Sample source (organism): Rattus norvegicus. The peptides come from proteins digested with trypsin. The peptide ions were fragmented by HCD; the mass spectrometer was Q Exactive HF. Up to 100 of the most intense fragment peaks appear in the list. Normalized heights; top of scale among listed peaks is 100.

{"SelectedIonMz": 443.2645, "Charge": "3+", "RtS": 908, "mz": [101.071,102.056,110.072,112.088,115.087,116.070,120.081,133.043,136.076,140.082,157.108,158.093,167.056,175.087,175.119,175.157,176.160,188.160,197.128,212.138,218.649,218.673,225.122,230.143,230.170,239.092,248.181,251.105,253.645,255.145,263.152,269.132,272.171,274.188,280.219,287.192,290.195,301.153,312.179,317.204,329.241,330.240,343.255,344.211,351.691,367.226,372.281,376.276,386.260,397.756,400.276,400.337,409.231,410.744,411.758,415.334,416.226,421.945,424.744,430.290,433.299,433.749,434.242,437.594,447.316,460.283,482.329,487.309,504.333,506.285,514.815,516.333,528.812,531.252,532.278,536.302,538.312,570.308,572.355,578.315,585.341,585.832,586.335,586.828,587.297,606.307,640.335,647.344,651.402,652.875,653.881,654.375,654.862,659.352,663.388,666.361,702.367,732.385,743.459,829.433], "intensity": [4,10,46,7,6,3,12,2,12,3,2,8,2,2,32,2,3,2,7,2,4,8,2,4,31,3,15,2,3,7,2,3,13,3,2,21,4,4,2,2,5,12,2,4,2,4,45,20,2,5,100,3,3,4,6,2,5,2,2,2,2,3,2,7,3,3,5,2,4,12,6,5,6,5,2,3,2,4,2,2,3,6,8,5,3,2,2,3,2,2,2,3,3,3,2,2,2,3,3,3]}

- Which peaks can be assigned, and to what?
  175.119 (y1) | 272.171 (y2) | 409.231 (y3) | 506.285 (y4) | 253.645 (y4++) | 732.385 (y6) | 829.433 (y7) | 343.255 (b1) | 411.758 (b5++) | 460.283 (b6++) | 528.812 (b7++) | 157.108 (y1-H2O) | 158.093 (y1-NH3) | 255.145 (y2-NH3) | 482.329 (b2-NH3) | 290.195 (b3-NH3++) | 437.594 (prec-NH3+++) | 102.056 (Imm-E) | 110.072 (Imm-H) | 112.088 (Imm-R-NH3) | 230.170 (intact tag)

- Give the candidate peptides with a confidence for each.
  - (tmt)-LRPPEPHPR - confident, 99%

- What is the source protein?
  Receptor-type tyrosine-protein phosphatase-like N (Ptprn, Q63259), residues 122 to 130.

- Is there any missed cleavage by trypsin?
  None were missed.

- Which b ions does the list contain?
  b1, b5, b6 and b7.

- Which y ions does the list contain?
  y1, y2, y3, y4, y6 and y7.